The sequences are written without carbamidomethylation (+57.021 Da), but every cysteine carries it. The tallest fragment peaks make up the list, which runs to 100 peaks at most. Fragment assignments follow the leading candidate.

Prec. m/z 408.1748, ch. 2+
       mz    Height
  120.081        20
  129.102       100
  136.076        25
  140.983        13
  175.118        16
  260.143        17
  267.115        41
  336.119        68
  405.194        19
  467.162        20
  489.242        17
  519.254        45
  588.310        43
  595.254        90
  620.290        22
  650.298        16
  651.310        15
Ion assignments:
- y(3), 336.12
- b(2), 260.14
- b(5), 595.25
- b(3)-H2O, 405.19
- int MYGD, 467.16
- Imm-Y, 136.08
Call: KMYGDMA
Conf.: 0.95
Next best: none in contention
Modified residues: none | Monoisotopic mass: 814.3353 Da | Backbone bonds with an ion: 3 of 6 | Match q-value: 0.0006 | From protein: CCN family member 2 (CCN2, P29279) | Protein's organism: Homo sapiens | Measured neutral mass: 814.335 Da | Order not shown by the fragments: K1-M2, Y3-G4, M6-A7

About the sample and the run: The sample originates from Homo sapiens. The sample: strain: HepG2; material: cell lysate; extract: anti-Flag pull-down; time: 24 h after adenovirus. Protein digestion was performed with trypsin. How were the spectra acquired? On Orbitrap Fusion, using HCD.